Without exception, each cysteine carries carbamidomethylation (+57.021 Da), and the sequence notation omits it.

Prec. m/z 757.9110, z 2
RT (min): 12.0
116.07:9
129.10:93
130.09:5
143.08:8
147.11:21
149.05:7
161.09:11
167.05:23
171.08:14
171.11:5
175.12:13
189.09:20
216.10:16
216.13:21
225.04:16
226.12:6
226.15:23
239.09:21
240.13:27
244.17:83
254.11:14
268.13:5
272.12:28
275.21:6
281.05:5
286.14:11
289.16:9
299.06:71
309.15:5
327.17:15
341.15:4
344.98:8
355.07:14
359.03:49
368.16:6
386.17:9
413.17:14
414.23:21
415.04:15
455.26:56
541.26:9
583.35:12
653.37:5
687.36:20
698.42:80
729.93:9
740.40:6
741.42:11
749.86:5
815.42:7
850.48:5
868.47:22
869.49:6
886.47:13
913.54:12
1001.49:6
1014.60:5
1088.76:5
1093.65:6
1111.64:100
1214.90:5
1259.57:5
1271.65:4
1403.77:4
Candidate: STTNPTSKPAASKPK (confidence 99%)
PTMs: none | Calculated monoisotopic mass: 1513.8100 Da | Share of listed intensity explained: 57% | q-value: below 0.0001 | Source protein: Putative histone h1/h5 (G4V6K8) | Location: 140-154
Matched peaks:
* 129.10 = y_1-H2O
* 130.09 = y_1-NH3
* 147.11 = y_1
* 161.09 = a_2
* 171.08 = b_2-H2O
* 189.09 = b_2
* 226.15 = y_2-H2O
* 240.13 = internal PAA
* 244.17 = y_2
* 268.13 = internal PTS-H2O
* 272.12 = b_3-H2O
* 286.14 = internal PTS
* 327.17 = internal PAAS
* 386.17 = b_4-H2O
* 414.23 = internal PTSK
* 455.26 = internal PAASK
* 583.35 = y_6-H2O
* 698.42 = y_7
* 913.54 = y_9
* 1014.60 = y_10
* 1093.65 = y_11-H2O
* 1111.64 = y_11
* 1271.65 = b_13

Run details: The sample is from Schistosoma mansoni. The sample: material: male posterior third (back end); time: adult, 45 days after mouse infection; sex: male. The proteins underwent trypsin digestion.